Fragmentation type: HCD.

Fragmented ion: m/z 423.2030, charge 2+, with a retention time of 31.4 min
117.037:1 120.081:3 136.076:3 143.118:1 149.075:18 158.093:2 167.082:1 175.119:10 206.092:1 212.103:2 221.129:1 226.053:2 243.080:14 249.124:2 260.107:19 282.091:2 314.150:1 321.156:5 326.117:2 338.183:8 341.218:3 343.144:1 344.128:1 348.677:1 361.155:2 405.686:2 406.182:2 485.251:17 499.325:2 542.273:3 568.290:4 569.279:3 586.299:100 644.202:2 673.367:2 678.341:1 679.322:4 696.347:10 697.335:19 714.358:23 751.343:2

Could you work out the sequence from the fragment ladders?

The neutral mass of the precursor (m/z 423.2030, 2+) is 844.391 Da.

y ions: C-terminus first, starting mass water plus a proton (19.018):
y1 175.119: +156.101 = R
y2 338.183: +163.064 = Y
y3 485.251: +147.068 = F
y4 586.299: +101.048 = T
y5 714.358: +128.059 = Q
From the end of the y ladder to the whole peptide (MH+): 131.04 = M

In the b series, reading runs from the N-terminus and begins at a proton (1.007):
b2 260.107: +259.100 = a gap consistent with C(+57.02) + V, or M + Q
b3 361.155: +101.048 = T
MH+ less water exceeds the last b ion by 466.23, corresponding to a gap, left open

The match is the peptide MQTFYR. Its calculated mass is 844.390 Da.

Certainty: 0.99
Peaks accounted for: {"175.119": "y1", "338.183": "y2", "485.251": "y3", "586.299": "y4", "714.358": "y5", "260.107": "b2", "361.155": "b3", "158.093": "y1-NH3", "321.156": "y2-NH3", "568.290": "y4-H2O", "696.347": "y5-H2O", "697.335": "y5-NH3", "348.677": "y5-H2O++", "243.080": "b2-NH3", "343.144": "b3-H2O", "344.128": "b3-NH3", "221.129": "int. TF-CO", "249.124": "int. TF", "120.081": "immonium F", "136.076": "immonium Y"}